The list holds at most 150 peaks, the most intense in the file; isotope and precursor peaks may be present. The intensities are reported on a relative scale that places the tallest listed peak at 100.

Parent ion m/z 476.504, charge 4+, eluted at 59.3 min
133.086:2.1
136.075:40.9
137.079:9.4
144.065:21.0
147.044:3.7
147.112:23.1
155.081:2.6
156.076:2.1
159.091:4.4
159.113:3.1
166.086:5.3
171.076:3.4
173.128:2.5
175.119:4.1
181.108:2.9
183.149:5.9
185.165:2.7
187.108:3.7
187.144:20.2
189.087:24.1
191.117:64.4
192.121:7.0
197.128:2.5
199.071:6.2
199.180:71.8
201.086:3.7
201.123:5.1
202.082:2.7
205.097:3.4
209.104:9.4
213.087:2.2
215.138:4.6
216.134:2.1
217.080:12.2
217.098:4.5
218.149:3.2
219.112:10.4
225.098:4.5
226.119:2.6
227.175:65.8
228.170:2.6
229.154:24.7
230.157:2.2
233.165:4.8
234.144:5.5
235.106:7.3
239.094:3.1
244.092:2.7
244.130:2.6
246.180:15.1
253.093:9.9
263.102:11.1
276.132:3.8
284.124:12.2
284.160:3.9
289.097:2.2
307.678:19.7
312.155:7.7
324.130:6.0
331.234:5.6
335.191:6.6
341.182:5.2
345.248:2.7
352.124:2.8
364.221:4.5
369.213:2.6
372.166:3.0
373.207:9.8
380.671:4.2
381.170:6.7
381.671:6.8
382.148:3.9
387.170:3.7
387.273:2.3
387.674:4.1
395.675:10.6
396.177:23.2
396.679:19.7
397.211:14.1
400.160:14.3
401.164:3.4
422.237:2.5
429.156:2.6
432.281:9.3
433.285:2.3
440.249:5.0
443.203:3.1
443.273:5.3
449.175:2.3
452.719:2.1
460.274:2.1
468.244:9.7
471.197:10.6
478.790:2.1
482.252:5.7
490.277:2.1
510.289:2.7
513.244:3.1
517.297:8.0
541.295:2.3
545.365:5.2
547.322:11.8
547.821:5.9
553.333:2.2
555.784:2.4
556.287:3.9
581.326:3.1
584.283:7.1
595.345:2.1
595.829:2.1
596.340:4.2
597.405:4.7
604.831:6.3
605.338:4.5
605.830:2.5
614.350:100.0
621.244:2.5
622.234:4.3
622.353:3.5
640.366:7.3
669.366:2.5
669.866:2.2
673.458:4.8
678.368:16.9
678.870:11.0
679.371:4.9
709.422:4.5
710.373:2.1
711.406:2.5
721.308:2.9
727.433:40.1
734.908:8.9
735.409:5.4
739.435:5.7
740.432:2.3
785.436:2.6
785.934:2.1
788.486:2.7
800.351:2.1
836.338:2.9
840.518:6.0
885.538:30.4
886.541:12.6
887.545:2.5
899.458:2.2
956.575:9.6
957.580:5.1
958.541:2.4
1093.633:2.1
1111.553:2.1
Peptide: AFDTLFDHAPDKLSVVK (firm)
Formula: C88H135N21O26 | Bonds covered: 15 of 16 | Source protein: Beta-parvin (PARVB, Q9HBI1) | Position in protein: 241-257 | Species: Homo sapiens | Neutral mass: 1901.987 Da
Labelled peaks:
mz,ion
147.112,y1
173.128,y3^2
191.117,a2
192.121,a2+i
219.112,b2
228.170,y2-H2O
229.154,y2-NH3
230.157,y2-NH3+i
246.180,y2
284.124,int. APD
324.130,int. DHA
341.182,int. PDK
345.248,y3
400.160,int. FDH
401.164,int. FDH+i
432.281,y4
433.285,y4+i
443.273,y8^2
471.197,int. FDHA
478.790,y9^2
490.277,y13^3
513.244,int. LFDH
541.295,int. PDKLS
545.365,y5
547.322,y10^2
547.821,y10^2+i
595.829,y11-H2O^2
604.831,y11^2
605.338,y11^2+i
640.366,int. PDKLSV
669.366,y12-H2O^2
669.866,y12-H2O^2+i
673.458,y6
678.368,y12^2
678.870,y12^2+i
679.371,y12^2+2i
734.908,y13^2
735.409,y13^2+i
785.436,y14^2
785.934,y14^2+i
788.486,y7
885.538,y8
886.541,y8+i
887.545,y8+2i
956.575,y9
957.580,y9+i
1093.633,y10

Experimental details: Species of origin: Homo sapiens. The sample: clinical group: rheumatoid arthritis; material: CD8+ T cells; treatment: tocilizumab; time: 4 months; method: LC-MS/MS Q Exactive. Fragmentation was done with HCD.